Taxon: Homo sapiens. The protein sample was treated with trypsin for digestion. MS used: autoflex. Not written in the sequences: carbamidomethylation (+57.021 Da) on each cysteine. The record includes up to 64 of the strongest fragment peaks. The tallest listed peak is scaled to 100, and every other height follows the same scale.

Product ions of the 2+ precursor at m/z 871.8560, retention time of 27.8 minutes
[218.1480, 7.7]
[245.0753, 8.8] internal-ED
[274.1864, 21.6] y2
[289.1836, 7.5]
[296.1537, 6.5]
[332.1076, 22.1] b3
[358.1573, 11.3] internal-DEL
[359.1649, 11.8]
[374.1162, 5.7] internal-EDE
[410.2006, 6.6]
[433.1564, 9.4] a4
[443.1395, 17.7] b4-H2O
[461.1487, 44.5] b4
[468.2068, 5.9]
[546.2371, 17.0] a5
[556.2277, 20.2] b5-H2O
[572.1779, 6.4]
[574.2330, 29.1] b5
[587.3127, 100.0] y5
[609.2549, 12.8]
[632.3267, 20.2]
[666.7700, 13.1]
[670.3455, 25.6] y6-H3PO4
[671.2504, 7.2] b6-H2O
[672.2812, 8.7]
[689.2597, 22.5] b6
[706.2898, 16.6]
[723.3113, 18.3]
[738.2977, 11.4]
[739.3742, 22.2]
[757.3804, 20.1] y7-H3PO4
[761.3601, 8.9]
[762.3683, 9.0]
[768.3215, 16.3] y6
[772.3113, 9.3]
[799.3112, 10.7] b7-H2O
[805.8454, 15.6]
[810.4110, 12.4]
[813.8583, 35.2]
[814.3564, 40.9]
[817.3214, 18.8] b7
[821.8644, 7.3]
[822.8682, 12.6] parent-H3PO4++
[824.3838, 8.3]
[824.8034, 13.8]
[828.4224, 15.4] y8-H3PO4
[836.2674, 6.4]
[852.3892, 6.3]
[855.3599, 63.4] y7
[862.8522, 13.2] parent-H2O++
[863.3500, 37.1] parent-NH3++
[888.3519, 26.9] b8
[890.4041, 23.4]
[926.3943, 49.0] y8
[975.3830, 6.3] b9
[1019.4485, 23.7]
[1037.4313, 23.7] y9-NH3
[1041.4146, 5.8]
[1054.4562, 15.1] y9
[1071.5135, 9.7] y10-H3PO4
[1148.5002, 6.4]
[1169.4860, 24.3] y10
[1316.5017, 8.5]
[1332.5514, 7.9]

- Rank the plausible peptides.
  - SEDELDQAST(ph)PTDVR (very high, 98%)

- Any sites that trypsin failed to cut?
  Missed cleavages: none.

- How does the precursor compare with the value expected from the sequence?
  The calculated m/z is 871.8595, so the error is -4.0 ppm.

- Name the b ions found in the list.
  b3, b4, b5, b6, b7, b8 and b9.